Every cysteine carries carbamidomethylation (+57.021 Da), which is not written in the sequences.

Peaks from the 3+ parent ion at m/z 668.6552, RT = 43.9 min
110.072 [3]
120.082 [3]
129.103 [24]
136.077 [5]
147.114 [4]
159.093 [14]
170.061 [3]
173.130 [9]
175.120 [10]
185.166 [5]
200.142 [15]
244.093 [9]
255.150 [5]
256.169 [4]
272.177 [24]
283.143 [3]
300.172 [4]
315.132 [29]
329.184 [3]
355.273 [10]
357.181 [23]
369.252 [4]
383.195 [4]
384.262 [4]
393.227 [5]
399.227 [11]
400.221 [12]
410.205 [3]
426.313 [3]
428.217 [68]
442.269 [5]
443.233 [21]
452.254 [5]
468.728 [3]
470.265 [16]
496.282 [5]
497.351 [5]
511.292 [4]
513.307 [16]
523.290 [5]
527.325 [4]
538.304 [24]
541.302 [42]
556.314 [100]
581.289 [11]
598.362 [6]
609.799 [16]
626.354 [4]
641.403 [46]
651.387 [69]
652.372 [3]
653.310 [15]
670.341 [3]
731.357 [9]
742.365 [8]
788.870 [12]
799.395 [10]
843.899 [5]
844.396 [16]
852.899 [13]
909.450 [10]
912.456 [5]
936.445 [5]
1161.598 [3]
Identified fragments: 110.072: immonium H | 120.082: immonium F | 159.093: immonium W | 175.120: y1 | 272.177: a2 | 283.143: internal GPGA | 300.172: b2 | 357.181: internal LQD | 393.227: y3 | 468.728: y8++ | 581.289: y11++ | 609.799: y12++ | 653.310: y13++ | 731.357: y15++ | 742.365: y6 | 788.870: y16++ | 799.395: y7 | 843.899: y17-H2O++ | 844.396: y17-NH3++ | 852.899: y17++ | 909.450: y18++ | 936.445: y8
Putative IDs:
- WLQDGVSGPGAHGPHDAFR (prob. 0.99)
Mods: none; Matched intensity: 26%; Bonds covered: 12 of 18; Organism: Homo sapiens

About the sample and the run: The analysed material came from Homo sapiens. These are HCD spectra.